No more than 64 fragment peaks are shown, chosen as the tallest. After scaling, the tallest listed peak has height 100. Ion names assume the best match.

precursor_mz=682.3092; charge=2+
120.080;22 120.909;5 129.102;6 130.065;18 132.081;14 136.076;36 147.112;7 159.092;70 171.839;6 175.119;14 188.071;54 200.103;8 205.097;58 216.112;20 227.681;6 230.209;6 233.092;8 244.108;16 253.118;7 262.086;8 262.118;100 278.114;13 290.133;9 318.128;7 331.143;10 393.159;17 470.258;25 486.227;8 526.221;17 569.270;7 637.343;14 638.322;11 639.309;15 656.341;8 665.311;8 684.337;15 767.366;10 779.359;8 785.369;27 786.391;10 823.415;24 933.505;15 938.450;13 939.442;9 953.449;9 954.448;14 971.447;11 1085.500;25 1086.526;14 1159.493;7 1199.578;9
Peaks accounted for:
- y1+ +W, 205.10
- y2+ +G, 262.12
- y3+ +M, 393.16
- b2+ +QA, 200.10
- b5+ +TGQ, 486.23
- b7+ +GL, 656.34
- b8+ +E, 785.37
- b9+ +W, 971.45
- y2-H2O+, 244.11
- b6-NH3+, 526.22
- b7-H2O+, 638.32
- b7-NH3+, 639.31
- b8-H2O+, 767.37
- b9-H2O+, 953.45
- b9-NH3+, 954.45
- int WM-CO, 290.13
- int WM, 318.13
- imm(W), 159.09
Peptide: QATGQGLEWMGW [confident]
Precursor error: +0.9 ppm | Protein: Immunoglobulin heavy variable 1-8 (IGHV1-8, P0DP01) | Protein positions: 58-69 | Order not fixed by the main ion series: Q1-A2, T3-Q5, G6-L7

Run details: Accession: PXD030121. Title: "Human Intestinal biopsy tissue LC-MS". Species: Homo sapiens. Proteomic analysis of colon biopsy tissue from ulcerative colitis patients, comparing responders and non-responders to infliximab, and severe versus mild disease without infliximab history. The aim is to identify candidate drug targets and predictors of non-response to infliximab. Experimental condition: material: colon biopsy tissue; clinical group: severe ulcerative colitis; treatment: none (no infliximab history). The digest was prepared with trypsin. The mass spectrometer used was Orbitrap Exploris 480, with HCD as the fragmentation method.